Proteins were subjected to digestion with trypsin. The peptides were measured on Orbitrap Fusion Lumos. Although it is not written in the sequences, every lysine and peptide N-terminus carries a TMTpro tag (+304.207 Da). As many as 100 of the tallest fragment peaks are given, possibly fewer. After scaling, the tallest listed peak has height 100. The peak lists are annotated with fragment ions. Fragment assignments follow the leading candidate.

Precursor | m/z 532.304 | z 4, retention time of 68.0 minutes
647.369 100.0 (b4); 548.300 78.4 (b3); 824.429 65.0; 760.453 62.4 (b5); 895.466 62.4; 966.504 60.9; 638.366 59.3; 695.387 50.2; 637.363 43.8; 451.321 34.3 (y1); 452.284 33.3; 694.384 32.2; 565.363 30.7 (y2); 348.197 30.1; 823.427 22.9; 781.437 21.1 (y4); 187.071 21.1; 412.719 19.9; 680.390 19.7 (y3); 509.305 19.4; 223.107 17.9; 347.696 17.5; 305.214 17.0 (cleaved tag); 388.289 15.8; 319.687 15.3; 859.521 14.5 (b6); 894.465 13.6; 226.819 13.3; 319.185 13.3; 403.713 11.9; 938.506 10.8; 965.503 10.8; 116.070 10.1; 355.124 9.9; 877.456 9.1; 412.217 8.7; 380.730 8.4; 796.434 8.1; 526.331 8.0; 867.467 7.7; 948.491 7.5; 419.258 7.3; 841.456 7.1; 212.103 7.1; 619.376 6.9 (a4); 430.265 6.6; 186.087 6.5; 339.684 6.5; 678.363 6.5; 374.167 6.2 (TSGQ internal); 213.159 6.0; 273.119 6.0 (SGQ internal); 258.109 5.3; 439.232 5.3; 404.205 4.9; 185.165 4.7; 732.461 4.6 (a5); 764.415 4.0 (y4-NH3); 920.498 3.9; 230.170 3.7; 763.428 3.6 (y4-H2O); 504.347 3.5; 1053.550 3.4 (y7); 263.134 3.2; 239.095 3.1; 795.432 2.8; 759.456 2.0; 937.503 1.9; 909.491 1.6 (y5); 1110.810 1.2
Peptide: GADVLVLTSGQTDNK [99%]
Formula: C79[13C]14H158N20[15N]4O31
Bonds covered: 10 of 14
Order not fixed by the main ion series: G1-D3, L7-T8, S9-G10